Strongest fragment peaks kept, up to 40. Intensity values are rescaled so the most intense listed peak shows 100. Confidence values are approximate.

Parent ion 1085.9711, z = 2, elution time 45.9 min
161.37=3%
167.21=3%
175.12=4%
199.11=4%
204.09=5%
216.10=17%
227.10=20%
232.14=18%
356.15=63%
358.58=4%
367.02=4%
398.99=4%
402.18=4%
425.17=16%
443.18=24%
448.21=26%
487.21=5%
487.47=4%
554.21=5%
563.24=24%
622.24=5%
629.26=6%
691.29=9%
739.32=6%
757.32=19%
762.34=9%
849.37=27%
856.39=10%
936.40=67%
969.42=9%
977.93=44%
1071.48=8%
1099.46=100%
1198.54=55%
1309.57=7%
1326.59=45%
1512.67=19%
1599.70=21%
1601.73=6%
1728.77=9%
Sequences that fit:
  TNPEESWQVYSSAQDSEGR with an M+1 precursor (fairly high, 90%)
Elemental formula: C90H132N26O37; Calculated mass: 2168.9247 Da; Intensity explained: 92%; Species: Homo sapiens; Residues the ladder does not order: T1-N2, P3-E4, S16-E17
What each peak is:
175.12	y1
199.11	internal PE-CO
216.10	b2
227.10	internal PE
232.14	y2
356.15	internal PEE
402.18	internal SWQ
425.17	b4-NH3
443.18	internal PEES
448.21	y4
554.21	b5-NH3
563.24	y5
629.26	internal PEESW
691.29	y6
757.32	internal PEESWQ
762.34	y7
849.37	y8
936.40	y9
969.42	y17-NH3++
977.93	y17++
1071.48	b9
1099.46	y10
1198.54	y11
1309.57	y12-NH3
1326.59	y12
1512.67	y13
1599.70	y14
1728.77	y15

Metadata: Derived from Homo sapiens. Fragmentation used: HCD.